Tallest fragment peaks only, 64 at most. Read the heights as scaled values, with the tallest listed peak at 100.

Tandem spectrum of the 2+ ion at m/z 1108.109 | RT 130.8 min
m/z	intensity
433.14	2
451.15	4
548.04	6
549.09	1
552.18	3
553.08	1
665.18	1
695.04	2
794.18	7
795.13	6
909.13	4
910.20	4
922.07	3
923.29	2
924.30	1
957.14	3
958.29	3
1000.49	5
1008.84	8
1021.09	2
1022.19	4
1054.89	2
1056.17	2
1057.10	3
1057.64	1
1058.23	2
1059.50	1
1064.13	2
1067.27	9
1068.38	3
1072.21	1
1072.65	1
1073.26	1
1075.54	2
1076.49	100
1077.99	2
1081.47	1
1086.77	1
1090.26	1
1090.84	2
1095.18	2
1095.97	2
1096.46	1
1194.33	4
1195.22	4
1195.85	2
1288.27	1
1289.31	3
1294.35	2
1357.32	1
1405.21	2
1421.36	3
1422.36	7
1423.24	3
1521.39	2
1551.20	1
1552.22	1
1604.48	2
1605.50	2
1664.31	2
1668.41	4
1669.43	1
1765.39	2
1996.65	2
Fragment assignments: 451.15 -> y(1) +K[+304.2071] | 552.18 -> y(2) +T | 665.18 -> y(3) +L | 909.13 -> y(5) +DE | 1194.33 -> y(8) +VSV | 548.04 -> b(2) +[+304.2071]-QD | 922.07 -> b(5) +M[+15.9949]VQ | 1021.09 -> b(6) +V | 1289.31 -> b(9)-NH3 | 549.09 -> b(2) M+1
Sequences that fit:
#1 [+304.2071]-QDM[+15.9949]VQVVSVDELTK[+304.2071] 99%
Modified residues: a TMTpro tag on the N-terminus, oxidation on M3 and a TMTpro tag on K14; Molecular formula: C83[13C]14H165N19[15N]4O32S; Monoisotopic mass: 2214.2063 Da; Cleavages seen: 7 of 13; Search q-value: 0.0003; Precursor neutral mass: 2214.203 Da; Residues whose order the peaks leave open: Q1-D2, M3-Q5, V7-V9, D10-E11

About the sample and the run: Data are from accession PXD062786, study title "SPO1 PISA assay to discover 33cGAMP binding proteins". Source species: Bacillus phage SPO1. Proteolysis: trypsin. Mass spectrometer Orbitrap Eclipse, fragmentation CID. Fragment m/z values are accurate only to about 0.5.